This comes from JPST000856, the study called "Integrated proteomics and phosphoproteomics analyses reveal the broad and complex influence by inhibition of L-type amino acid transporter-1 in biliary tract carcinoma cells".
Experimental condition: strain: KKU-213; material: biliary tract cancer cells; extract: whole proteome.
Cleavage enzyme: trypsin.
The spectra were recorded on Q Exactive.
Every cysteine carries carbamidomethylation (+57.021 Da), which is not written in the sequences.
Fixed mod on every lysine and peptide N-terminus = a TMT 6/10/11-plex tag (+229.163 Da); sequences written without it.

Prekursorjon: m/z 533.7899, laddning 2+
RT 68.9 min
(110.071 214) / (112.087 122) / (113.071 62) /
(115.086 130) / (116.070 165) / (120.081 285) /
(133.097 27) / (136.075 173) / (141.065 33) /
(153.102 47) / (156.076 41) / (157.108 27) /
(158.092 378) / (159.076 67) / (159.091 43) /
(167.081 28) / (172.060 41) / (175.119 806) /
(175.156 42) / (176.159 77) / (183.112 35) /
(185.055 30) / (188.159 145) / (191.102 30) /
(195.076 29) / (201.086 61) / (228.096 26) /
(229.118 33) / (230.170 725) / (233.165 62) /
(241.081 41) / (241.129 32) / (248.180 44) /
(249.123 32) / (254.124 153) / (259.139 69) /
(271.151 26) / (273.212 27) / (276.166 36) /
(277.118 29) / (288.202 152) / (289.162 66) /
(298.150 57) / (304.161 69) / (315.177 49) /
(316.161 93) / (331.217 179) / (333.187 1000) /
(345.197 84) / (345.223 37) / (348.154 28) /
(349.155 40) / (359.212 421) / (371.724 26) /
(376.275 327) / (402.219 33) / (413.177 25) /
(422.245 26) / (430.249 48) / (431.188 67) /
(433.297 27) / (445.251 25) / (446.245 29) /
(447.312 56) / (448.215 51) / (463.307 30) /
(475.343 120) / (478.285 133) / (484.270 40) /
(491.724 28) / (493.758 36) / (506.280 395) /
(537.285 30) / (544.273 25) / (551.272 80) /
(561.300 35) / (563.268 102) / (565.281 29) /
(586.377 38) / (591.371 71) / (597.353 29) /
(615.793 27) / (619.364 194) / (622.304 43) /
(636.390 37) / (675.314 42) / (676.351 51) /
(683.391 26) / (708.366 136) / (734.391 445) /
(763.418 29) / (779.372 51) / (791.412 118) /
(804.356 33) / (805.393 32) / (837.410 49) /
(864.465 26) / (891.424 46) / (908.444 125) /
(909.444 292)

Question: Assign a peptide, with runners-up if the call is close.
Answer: EFLDGTR (0.99)

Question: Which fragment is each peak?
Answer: y1 = 175.119, y2 = 276.166, y3 = 333.187, y4 = 448.215, y5 = 561.300, y6 = 708.366, b1 = 359.212, b2 = 506.280, b3 = 619.364, b4 = 734.391, b5 = 791.412, y1-H2O = 157.108, y1-NH3 = 158.092, y2-NH3 = 259.139, y3-H2O = 315.177, y3-NH3 = 316.161, y4-NH3 = 431.188, y5-NH3 = 544.273, a1 = 331.217, a2 = 478.285, a3 = 591.371, a5 = 763.418, internal GT-H2O = 141.065, internal GT = 159.076, internal LD = 229.118, R-NH3 immonium = 112.087, F immonium = 120.081, cleaved tag = 230.170

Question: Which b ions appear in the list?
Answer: b1, b2, b3, b4 and b5.